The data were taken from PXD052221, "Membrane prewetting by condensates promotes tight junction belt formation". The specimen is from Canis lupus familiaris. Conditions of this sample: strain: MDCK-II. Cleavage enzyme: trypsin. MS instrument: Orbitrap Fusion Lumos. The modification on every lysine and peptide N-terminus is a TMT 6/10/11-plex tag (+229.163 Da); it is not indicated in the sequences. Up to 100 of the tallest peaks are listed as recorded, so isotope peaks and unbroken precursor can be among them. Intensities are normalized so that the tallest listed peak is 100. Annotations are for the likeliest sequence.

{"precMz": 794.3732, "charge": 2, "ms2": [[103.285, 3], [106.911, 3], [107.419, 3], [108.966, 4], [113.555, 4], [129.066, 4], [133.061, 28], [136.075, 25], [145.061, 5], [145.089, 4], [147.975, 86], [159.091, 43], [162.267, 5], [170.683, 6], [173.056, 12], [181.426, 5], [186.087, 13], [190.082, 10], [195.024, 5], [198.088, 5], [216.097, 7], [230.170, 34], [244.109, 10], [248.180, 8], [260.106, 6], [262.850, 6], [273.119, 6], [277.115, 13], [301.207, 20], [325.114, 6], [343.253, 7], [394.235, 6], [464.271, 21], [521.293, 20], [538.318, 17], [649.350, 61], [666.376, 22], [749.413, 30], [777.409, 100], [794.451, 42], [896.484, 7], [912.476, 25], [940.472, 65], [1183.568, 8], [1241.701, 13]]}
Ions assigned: 133.06 -> y1 +N, 190.08 -> y2 +G, 277.12 -> y3 +S, 301.21 -> b1 +A, 464.27 -> b2 +Y, 521.29 -> b3 +G, 649.35 -> b4 +Q, 777.41 -> b5 +Q, 940.47 -> b6 +Y, 1183.57 -> b8 +WG, 173.06 -> y2-NH3, 749.41 -> a5, 912.48 -> a6, 145.06 -> int(SG), 186.09 -> int(GQ), 198.09 -> int(QS-H2O), 216.10 -> int(QS), 244.11 -> int(WG), 273.12 -> int(GQS), 136.08 -> immonium Y, 159.09 -> immonium W, 230.17 -> whole tag
Assignment: AYGQQYWGQSGN (99%)
Molecular formula: C68[13C]4H99N18[15N]O22
Monoisotopic mass: 1586.7317 Da
Mass error: +0.1 ppm
Share of listed intensity explained: 67%
Backbone bonds with an ion: 10 of 11
From protein: Heterogeneous nuclear ribonucleoprotein U-like protein 2 (HNRNPUL2, A0A8C0T321)
Species: Canis lupus
Neutral mass: 1586.732 Da
Termini: one end was not made by the enzyme